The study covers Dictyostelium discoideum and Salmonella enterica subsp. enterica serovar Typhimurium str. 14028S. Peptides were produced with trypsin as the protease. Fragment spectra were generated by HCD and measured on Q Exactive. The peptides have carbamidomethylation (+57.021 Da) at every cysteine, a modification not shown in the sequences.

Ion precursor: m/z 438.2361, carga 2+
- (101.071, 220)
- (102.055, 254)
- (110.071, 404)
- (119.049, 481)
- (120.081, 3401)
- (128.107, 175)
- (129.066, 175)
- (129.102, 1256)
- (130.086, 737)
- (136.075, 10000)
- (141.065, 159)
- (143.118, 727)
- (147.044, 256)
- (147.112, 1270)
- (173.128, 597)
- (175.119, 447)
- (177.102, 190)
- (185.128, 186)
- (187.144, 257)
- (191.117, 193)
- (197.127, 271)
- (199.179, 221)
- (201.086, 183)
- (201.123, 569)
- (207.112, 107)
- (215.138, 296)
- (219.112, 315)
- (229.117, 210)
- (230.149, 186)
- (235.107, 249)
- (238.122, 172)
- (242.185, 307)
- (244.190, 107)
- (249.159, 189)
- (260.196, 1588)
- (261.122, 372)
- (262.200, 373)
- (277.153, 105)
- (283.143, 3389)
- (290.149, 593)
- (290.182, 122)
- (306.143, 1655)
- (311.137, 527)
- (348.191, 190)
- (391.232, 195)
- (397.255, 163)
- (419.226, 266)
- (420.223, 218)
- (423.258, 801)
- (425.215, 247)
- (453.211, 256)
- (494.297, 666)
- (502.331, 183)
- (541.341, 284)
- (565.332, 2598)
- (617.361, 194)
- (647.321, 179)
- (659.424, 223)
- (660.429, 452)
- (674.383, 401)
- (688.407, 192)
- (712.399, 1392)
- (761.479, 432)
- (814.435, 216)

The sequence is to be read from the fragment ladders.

From precursor m/z 438.2361 and charge 2+, the neutral mass comes to 874.458 Da.

y ladder (C-terminus first), start = water + proton (19.018):
y1 147.112: +128.094 = K
y2 260.196: +113.084 = L/I
y3 423.258: +163.062 = Y
y4 494.297: +71.039 = A
y5 565.332: +71.035 = A
y6 712.399: +147.067 = F
Subtracting the last y ion from MH+: 163.07 = Y

From the N-terminus, the b series, with one proton (1.007) as its origin:
b2 311.137: +310.130 = a mass that would fit F + Y
b4 453.211: +142.074 = a gap consistent with A + A
Final b -> MH+ less water: 404.24 = a gap (residues unknown)

Matched peptide: YFAAYLK. Calculated mass: 874.459 Da. The mass differences alone cannot distinguish L from I.

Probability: 99%
Fragment ions: {"120.081": "imm(F)", "129.102": "y1-H2O", "130.086": "y1-NH3", "136.075": "imm(Y)", "147.112": "y1", "191.117": "internal FA-CO", "207.112": "internal AY-CO", "219.112": "internal FA", "235.107": "internal AY", "242.185": "y2-H2O", "249.159": "internal YL-CO", "260.196": "y2", "277.153": "internal YL", "283.143": "a2", "290.149": "internal FAA", "306.143": "internal AAY", "311.137": "b2", "348.191": "y6-NH3++", "419.226": "internal AAYL", "423.258": "y3", "425.215": "a4", "453.211": "b4", "494.297": "y4", "565.332": "y5", "712.399": "y6"}